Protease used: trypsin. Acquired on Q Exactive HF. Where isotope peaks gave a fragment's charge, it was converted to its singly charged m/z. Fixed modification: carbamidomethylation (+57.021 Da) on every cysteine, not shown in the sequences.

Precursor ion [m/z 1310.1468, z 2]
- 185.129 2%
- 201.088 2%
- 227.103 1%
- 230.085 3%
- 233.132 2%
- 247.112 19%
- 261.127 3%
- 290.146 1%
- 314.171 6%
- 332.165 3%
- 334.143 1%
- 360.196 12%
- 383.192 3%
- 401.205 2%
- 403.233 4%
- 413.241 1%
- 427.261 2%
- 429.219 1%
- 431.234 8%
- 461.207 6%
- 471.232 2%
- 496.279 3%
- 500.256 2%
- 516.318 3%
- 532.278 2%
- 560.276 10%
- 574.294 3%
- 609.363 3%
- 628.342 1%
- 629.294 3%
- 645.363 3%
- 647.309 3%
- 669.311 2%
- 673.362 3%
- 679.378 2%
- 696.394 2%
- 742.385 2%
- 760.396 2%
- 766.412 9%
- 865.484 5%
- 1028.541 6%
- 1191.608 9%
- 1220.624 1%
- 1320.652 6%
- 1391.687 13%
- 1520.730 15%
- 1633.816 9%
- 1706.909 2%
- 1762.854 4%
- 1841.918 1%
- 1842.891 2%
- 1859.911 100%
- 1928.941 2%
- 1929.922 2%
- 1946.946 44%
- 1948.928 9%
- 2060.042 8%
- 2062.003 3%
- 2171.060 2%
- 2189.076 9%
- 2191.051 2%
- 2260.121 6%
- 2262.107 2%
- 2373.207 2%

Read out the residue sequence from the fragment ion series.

The precursor ion (m/z 1310.1468, charge 2+) has a neutral mass of 2618.279 Da.

y ladder (C-terminus first), start = water + proton (19.018):
y2 290.146: +271.128 = a gap that could be D + R
y3 403.233: +113.087 = L/I
y4 516.318: +113.085 = L/I
y5 679.378: +163.060 = Y
y6 766.412: +87.034 = S
y7 865.484: +99.072 = V
y8 1028.541: +163.057 = Y
y9 1191.608: +163.067 = Y
y10 1320.652: +129.044 = E
y11 1391.687: +71.035 = A
y12 1520.730: +129.043 = E
y13 1633.816: +113.086 = L/I
y14 1762.854: +129.038 = E
y15 1859.911: +97.057 = P
y16 1946.946: +87.035 = S
y17 2060.042: +113.096 = L/I
y18 2189.076: +129.034 = E
y19 2260.121: +71.045 = A
y20 2373.207: +113.086 = L/I
From the final y ion to the full peptide (MH+): 246.08 = a gap that could be D + M

b series read N-terminus first; origin at a proton (1.007):
b2 247.112: +246.105 = a gap that could be M(+15.99) + V
b3 360.196: +113.084 = L/I
b4 431.234: +71.038 = A
b5 560.276: +129.042 = E
b6 673.362: +113.086 = L/I
b7 760.396: +87.034 = S

Putting the steps together: <246.105>LAELSPELEAEYYVSYLL<271.128>. This is not a full sequence. L stands for leucine or isoleucine, which have the same mass.

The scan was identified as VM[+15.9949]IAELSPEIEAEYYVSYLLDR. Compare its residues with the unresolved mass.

VM[+15.9949] accounts for the 246.105 gap (calc. 246.104).
DR accounts for the 271.128 gap (calc. 271.128).
Whole peptide: calculated 2618.283 Da, measured 2618.279.

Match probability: 0.99
What each peak is: 185.129 = int. IA, 201.088 = int. AE, 227.103 = int. PE, 233.132 = int. M[+15.9949]I-CO, 247.112 = b2, 261.127 = int. M[+15.9949]I, 290.146 = y2, 314.171 = int. IAE, 332.165 = int. M[+15.9949]IA, 360.196 = b3, 401.205 = int. AELS, 403.233 = y3, 431.234 = b4, 461.207 = int. M[+15.9949]IAE, 496.279 = b5-CH4SO, 516.318 = y4, 532.278 = a5, 560.276 = b5, 609.363 = b6-CH4SO, 645.363 = a6, 669.311 = int. PEIEAE, 673.362 = b6, 679.378 = y5, 696.394 = b7-CH4SO, 742.385 = b7-H2O, 760.396 = b7, 766.412 = y6, 865.484 = y7, 1028.541 = y8, 1191.608 = y9, 1320.652 = y10, 1391.687 = y11, 1520.730 = y12, 1633.816 = y13, 1762.854 = y14, 1841.918 = y15-H2O, 1842.891 = y15-NH3, 1859.911 = y15, 1928.941 = y16-H2O, 1929.922 = y16-NH3, 1946.946 = y16, 2060.042 = y17, 2171.060 = y18-H2O, 2189.076 = y18, 2260.121 = y19, 2373.207 = y20